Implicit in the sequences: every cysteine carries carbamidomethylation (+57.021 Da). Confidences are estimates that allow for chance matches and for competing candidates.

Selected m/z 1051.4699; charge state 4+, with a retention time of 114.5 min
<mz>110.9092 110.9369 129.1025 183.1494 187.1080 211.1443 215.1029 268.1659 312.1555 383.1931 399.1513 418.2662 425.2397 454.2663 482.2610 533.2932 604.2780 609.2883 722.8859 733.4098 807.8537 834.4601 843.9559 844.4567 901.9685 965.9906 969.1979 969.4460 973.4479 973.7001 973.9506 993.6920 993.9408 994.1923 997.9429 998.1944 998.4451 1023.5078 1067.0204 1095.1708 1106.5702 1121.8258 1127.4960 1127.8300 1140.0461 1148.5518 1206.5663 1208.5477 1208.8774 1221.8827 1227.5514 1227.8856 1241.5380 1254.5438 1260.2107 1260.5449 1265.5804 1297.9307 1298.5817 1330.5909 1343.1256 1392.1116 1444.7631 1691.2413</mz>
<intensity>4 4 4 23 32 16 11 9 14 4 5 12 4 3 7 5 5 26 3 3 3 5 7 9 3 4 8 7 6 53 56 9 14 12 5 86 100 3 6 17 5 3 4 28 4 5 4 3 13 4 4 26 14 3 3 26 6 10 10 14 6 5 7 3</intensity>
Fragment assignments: 129.10: y1-18, 187.11: a2, 215.10: b2, 312.16: b3, 418.27: y4, 425.24: b4, 454.27: a5, 482.26: b5, 533.29: y5, 722.89: y14^2+, 733.41: y7, 834.46: y8, 843.96: y16^2+, 844.46: y16^2+ isotope, 965.99: y18^2+, 997.94: y36^4+, 1023.51: y19^2+, 1067.02: y20^2+, 1106.57: y11, 1127.50: y30^3+, 1140.05: y21-17^2+, 1148.55: y21^2+, 1260.21: y34^3+, 1444.76: y14
Best hit: DVPLGPEDPKEEDGS(ph)FDYSDEDNKPLQGSQTSLDGTIK (high, 85%); alternatively none of these (very low, 15%)
PTMs: phosphorylation on S15
Chemical formula: C175H269N44O74P
Intensity explained: 20%
Protein match: Neurofascin (NFASC, O94856)
Location: 1253-1290
Order not fixed by the main ion series: D1-V2, P6-D8, P9-D17, E21-D22, N23-K24, P25-Q27, G28-Q30, S32-L33, G35-K38

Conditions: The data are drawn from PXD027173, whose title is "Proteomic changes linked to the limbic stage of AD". The sample was taken from Homo sapiens. Sample conditions: material: brain tissue, entorhinal cortex; clinical group: Alzheimer's disease (Braak stage III-IV); extract: Fe(III)-IMAC phosphopeptide enrichment. The proteins underwent trypsin digestion. The measurements used Q Exactive HF as the mass spectrometer and HCD for fragmentation.